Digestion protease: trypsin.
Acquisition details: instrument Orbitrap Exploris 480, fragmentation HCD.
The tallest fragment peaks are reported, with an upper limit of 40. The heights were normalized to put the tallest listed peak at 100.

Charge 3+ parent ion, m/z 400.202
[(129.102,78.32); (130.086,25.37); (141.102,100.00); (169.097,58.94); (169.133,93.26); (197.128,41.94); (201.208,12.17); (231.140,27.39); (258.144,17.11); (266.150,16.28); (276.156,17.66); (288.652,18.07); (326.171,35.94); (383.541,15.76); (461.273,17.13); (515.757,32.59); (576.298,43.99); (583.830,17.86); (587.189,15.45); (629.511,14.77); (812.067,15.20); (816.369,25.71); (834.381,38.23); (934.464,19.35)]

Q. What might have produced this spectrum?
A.
1. PAPVEEN[Deamidated]GKEK (high)

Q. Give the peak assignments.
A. y1-H2O (129.102), y1-NH3 (130.086), a2 (141.102), b2 (169.097), int PV-CO (169.133), int PV (197.128), y4++ (231.140), y2-H2O (258.144), b3 (266.150), y2 (276.156), y5++ (288.652), int PVE (326.171), y4 (461.273), y9++ (515.757), y5 (576.298), y7-H2O (816.369), y7 (834.381)

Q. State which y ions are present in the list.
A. y2, y4, y5, y7 and y9.

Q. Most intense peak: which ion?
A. You are looking at a2 at m/z 141.102, which corresponds to the first 2 residues (PA), charge 1+, minus CO.

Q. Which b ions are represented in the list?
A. b2 and b3.

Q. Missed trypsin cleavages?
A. The missed-cleavage count is 1, with no cut after K9.